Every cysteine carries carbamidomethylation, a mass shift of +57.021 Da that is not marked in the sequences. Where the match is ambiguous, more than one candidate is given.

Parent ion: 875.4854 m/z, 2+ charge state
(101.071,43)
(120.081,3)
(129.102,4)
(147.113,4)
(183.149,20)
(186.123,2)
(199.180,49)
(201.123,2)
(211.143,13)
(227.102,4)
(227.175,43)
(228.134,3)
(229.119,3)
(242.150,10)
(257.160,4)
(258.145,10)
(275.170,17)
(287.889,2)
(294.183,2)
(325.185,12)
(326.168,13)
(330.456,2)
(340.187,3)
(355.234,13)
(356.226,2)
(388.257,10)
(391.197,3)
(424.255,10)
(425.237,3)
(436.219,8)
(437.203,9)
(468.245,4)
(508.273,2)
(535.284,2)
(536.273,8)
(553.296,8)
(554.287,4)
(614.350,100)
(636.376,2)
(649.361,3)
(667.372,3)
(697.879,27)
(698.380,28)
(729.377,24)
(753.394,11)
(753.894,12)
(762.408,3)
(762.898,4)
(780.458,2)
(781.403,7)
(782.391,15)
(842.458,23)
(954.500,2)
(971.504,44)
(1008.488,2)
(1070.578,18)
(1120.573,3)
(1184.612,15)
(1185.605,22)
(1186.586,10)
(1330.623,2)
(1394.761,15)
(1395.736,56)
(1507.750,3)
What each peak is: imm. Q at 101.071; y(1)-H2O at 129.102; y(1) at 147.113; internal PL-CO at 183.149; a(2) at 199.180; internal LN[Deamidated]-CO at 201.123; internal PL at 211.143; internal PE at 227.102; b(2) at 227.175; internal LN[Deamidated] at 229.119; internal LQ at 242.150; y(2)-H2O at 257.160; y(2)-NH3 at 258.145; y(2) at 275.170; internal PLN[Deamidated] at 326.168; internal PEI at 340.187; b(3) at 355.234; y(3) at 388.257; internal PLN[Deamidated]V at 425.237; internal PEIQ at 468.245; y(5) at 614.350; y(12)^2+ at 698.380; y(6) at 729.377; y(13)-H2O^2+ at 753.394; y(13)-NH3^2+ at 753.894; y(13)^2+ at 762.408; y(7) at 842.458; y(8) at 971.504; y(9) at 1070.578; y(10) at 1185.605; y(12) at 1395.736
Putative peptide: LLQPLN[Deamidated]VEIDPEIQK
Estimated confidence: 0.98
Next best: none found
PTMs: deamidation on N6
Chemical formula: C79H132N18O26
Calculated monoisotopic mass: 1748.9560 Da
Mass error: +0.1 ppm
From protein: Keratin, type II cytoskeletal 1 (KRT1, P04264)
Residues: 161-175
Residues the ladder does not order: P4-L5, P11-E12

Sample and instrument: The sample originates from Homo sapiens. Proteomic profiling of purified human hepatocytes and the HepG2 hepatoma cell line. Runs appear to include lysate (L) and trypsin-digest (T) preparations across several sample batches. Sample conditions: method: Q Exactive, LC-MS/MS. The experiment used HCD for fragmentation.